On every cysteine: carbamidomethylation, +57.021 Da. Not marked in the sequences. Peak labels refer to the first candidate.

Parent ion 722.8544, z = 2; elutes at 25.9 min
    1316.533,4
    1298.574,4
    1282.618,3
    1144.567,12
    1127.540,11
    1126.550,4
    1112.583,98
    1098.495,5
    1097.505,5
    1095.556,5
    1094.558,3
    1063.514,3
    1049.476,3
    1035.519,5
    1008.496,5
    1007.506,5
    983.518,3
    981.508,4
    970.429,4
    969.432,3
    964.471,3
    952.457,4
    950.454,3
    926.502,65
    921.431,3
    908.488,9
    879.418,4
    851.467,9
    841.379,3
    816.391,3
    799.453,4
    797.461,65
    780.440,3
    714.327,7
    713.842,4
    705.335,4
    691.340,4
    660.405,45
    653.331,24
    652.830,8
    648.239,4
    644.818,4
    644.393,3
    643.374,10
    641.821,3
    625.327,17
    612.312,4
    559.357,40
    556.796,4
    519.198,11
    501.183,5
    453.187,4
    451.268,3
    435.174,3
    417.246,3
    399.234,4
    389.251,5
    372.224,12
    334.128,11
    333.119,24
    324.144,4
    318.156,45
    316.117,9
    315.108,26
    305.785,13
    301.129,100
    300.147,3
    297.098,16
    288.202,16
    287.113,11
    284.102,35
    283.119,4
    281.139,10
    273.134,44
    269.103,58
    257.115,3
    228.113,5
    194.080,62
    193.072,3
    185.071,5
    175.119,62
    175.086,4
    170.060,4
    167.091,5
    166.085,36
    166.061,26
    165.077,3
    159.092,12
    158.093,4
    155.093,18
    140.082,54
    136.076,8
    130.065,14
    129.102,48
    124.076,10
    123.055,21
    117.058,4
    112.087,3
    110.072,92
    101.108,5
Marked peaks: no ion series assigned
Top hit: no reliable match
Precursor neutral mass: 1443.694 Da

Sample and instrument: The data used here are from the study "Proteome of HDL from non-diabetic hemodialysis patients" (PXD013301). Taxon: Homo sapiens. Recorded for this sample: material: HDL from plasma; clinical group: hemodialysis, non-diabetic. Peptides were generated by digestion with trypsin. Acquisition instrument: Q Exactive.